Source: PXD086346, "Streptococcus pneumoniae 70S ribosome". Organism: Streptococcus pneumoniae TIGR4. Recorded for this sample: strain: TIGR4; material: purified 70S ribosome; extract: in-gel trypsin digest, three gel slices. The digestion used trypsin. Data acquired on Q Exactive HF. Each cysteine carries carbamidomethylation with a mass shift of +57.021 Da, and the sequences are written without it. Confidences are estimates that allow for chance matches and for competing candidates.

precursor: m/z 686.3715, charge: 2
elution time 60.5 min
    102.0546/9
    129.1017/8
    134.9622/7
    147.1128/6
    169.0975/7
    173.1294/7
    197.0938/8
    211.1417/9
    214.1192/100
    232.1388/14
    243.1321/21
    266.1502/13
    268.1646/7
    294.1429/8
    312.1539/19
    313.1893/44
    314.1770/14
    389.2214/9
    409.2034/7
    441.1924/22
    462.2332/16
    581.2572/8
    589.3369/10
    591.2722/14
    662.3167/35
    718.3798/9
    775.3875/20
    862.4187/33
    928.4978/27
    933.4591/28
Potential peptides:
* VNVMPLESINQK (very high, 99%)
Modifications: none; Calculated monoisotopic mass: 1370.7228 Da; Explained intensity: 43%; Backbone bonds with an ion: 7 of 11; Protein: Capsular polysaccharide biosynthesis protein (SP_0103, A0A0H2UMZ0); Protein positions: 578-589; Taxon: Streptococcus pneumoniae
Fragment matches:
    102.0546/9 "immonium E"
    129.1017/8 "y1-H2O"
    134.9622/7 "unassigned"
    147.1128/6 "y1"
    169.0975/7 "unassigned"
    173.1294/7 "unassigned"
    197.0938/8 "b2-NH3"
    211.1417/9 "unassigned"
    214.1192/100 "b2"
    232.1388/14 "unassigned"
    243.1321/21 "unassigned"
    266.1502/13 "unassigned"
    268.1646/7 "unassigned"
    294.1429/8 "unassigned"
    312.1539/19 "unassigned"
    313.1893/44 "b3"
    314.1770/14 "unassigned"
    389.2214/9 "y3"
    409.2034/7 "unassigned"
    441.1924/22 "unassigned"
    462.2332/16 "unassigned"
    581.2572/8 "unassigned"
    589.3369/10 "y5"
    591.2722/14 "unassigned"
    662.3167/35 "unassigned"
    718.3798/9 "y6"
    775.3875/20 "unassigned"
    862.4187/33 "unassigned"
    928.4978/27 "y8"
    933.4591/28 "unassigned"